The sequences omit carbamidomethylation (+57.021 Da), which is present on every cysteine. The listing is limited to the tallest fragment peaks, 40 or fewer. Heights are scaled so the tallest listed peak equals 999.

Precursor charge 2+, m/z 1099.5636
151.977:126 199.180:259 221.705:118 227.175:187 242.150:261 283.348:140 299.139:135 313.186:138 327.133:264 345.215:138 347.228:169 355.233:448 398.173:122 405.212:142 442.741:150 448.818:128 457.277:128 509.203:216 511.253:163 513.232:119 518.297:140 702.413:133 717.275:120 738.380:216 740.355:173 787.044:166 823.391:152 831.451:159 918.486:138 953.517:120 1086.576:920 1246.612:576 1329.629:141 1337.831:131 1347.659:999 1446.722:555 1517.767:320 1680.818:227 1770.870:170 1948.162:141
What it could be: {"ILQYYAVTCPASEQVQTVK": 0.99}
Modified residues: only the fixed ones
Elemental formula: C98H156N24O31S
Error: +1.7 ppm
Bonds covered: 12 of 18
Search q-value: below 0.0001
Source protein: Myosin Ic, paralog b (LOC127361914, A0A8C4EQU7)
Stretches of unproven order: P10-A11, Q14-Q16, T17-K19
Fragment assignments:
y3: 347.228
y6: 702.413
y7: 831.451
y8: 918.486
y10: 1086.576
y11: 1246.612
y12: 1347.659
y13: 1446.722
y14: 1517.767
y15: 1680.818
b2: 227.175
b3: 355.233
b4: 518.297
y4-H2O: 457.277
a2: 199.180
LQ internal: 242.150
YY-CO internal: 299.139
YY internal: 327.133
YYA internal: 398.173
LQY internal: 405.212
PASEQ internal: 513.232

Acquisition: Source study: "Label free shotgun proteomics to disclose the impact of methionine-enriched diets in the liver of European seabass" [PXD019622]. Sample organism: Dicentrarchus labrax. Conditions of this sample: material: liver; time: 85 days of feeding. Cleaved with trypsin. Acquisition was done on Q Exactive.